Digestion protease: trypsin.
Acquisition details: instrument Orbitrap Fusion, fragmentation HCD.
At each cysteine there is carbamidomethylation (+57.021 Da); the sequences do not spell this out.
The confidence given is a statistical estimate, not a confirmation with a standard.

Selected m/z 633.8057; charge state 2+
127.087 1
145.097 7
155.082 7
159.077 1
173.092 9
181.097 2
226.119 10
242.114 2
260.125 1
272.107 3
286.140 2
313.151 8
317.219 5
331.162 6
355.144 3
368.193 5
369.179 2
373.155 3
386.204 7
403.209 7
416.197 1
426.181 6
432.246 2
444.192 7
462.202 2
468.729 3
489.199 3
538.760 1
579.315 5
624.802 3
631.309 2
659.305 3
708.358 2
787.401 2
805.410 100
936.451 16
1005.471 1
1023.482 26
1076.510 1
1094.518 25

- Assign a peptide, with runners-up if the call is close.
  ATASMPEFDGLK (confidence 99%)

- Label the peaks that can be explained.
  145.097 [a2], 155.082 [b2-H2O], 159.077 [internal AS], 173.092 [b2], 226.119 [b3-H2O], 242.114 [internal TAS-H2O], 260.125 [internal TAS], 286.140 [internal DGL], 313.151 [b4-H2O], 317.219 [y3], 331.162 [b4], 403.209 [y7++], 432.246 [y4], 444.192 [b5-H2O], 462.202 [b5], 468.729 [y8++], 489.199 [internal PEFD], 538.760 [y10-H2O++], 579.315 [y5], 624.802 [parent-H2O++], 659.305 [internal PEFDGL], 708.358 [y6], 787.401 [y7-H2O], 805.410 [y7], 936.451 [y8], 1005.471 [y9-H2O], 1023.482 [y9], 1076.510 [y10-H2O], 1094.518 [y10]

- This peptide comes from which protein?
  Leucine-specific-binding protein (livK, A0A0D8FQH3), residues 56 to 67.